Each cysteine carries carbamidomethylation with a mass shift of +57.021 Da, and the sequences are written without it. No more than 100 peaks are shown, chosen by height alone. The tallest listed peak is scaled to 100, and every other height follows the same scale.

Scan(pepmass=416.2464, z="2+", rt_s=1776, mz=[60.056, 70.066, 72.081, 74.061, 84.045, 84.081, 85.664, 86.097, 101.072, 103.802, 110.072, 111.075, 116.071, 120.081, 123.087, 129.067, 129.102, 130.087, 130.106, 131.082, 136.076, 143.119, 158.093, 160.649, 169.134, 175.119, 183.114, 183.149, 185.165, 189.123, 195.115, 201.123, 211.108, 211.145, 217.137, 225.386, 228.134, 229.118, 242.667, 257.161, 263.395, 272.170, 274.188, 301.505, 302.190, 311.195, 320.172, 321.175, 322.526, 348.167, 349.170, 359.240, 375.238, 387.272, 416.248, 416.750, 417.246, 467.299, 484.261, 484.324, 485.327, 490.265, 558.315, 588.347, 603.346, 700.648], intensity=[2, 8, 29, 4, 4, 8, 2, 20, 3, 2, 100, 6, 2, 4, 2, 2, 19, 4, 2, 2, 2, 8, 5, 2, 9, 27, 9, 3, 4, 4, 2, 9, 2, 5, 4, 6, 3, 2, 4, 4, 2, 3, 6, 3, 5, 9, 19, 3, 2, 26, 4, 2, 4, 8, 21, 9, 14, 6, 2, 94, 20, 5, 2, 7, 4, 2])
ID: (pyro)-QVHPLVR, secure, 99%
Formula: C38H62N12O9; Monoisotopic mass: 830.4763 Da; Mass error: +2.4 ppm; Matched intensity: 73%; Bonds covered: 5 of 6; From protein: Helix-turn-helix domain-containing protein (OGH68_13330, A0ABY6I9C6); Position in protein: 75-81; Taxon: Streptomyces peucetius; Order not shown by the fragments: Q1-V2
Fragment assignments:
imm. P: 70.066
imm. V: 72.081
a1: 84.045
imm. L/I: 86.097
imm. Q: 101.072
imm. H: 110.072
imm. H iso1: 111.075
y1-NH3: 158.093
y1: 175.119
a2: 183.114
PL-CO internal: 183.149
b2: 211.108
PL internal: 211.145
y4++: 242.667
y2-NH3: 257.161
y2: 274.188
y5++: 311.195
a3: 320.172
a3 iso1: 321.175
b3: 348.167
b3 iso1: 349.170
y3: 387.272
prec++: 416.248
prec++ iso1: 416.750
y4-NH3: 467.299
y4: 484.324
y4 iso1: 485.327

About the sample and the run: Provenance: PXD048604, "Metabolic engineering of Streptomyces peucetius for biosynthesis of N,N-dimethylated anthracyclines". Sample from Streptomyces peucetius subsp. caesius. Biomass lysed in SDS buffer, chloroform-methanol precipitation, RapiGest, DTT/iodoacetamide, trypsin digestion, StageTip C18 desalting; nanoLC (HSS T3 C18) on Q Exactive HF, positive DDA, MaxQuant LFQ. The peptides result from digestion with trypsin. Note that the data were acquired on Q Exactive HF with HCD fragmentation.